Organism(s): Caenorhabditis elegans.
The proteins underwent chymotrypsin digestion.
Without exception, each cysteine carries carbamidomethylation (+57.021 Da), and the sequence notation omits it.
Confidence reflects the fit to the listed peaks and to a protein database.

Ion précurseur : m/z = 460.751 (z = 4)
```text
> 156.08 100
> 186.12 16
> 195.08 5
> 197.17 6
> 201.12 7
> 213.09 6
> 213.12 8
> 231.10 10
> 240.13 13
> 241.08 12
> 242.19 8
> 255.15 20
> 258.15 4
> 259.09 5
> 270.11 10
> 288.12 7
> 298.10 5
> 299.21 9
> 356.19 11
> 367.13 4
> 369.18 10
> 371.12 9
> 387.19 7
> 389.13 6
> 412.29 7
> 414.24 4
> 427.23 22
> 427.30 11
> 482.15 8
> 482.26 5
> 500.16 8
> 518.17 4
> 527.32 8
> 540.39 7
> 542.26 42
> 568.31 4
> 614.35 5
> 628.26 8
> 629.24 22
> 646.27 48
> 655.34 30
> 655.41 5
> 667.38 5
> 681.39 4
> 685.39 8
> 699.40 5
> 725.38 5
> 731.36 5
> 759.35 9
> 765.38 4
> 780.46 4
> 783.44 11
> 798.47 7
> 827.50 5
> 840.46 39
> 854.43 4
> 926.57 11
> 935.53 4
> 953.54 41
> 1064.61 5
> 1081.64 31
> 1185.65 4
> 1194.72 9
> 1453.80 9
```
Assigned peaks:
- 156.08: y1
- 646.27: b6
- 542.26: y5
- 953.54: y9
- 840.46: y8
- 1081.64: y10
- 655.34: y6
- 629.24: b6-NH3
- 427.23: y4
- 255.15: y2
- 186.12: internal GK
- 240.13: b2-H2O
- 241.08: internal EE-H2O
- 427.30: internal KLGK
- 783.44: y7
- 356.19: y3
- 231.10: internal EE-CO
- 369.18: b3-H2O
- 270.11: internal DAT-H2O
- 1453.80: y14
- 299.21: internal KLG
- 1194.72: y11
- 759.35: b7
- 242.19: internal IK
- 628.26: b6-H2O
- 412.29: internal IKLG
- 387.19: b3
- 201.12: internal TV
- 288.12: internal DAT
- 389.13: internal EGSD
- 1064.61: y10-NH3
- 731.36: a7
- 259.09: internal EE
- 1185.65: b11
- 258.15: b2
- 414.24: internal GKLD
- 935.53: y9-H2O
First choice: KEEGSDIKLGKLDATVH (99%)
Elemental formula: C79H134N22O28
Calculated monoisotopic mass: 1838.9738 Da
Intensity explained: 80%
Bond coverage: 13 of 16
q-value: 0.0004
Source protein: Protein disulfide-isomerase 2 (pdi-2, Q17770)
Protein's organism: Caenorhabditis elegans
Observed mass: 1838.975 Da
Residues the ladder does not order: K1-E2, G4-D6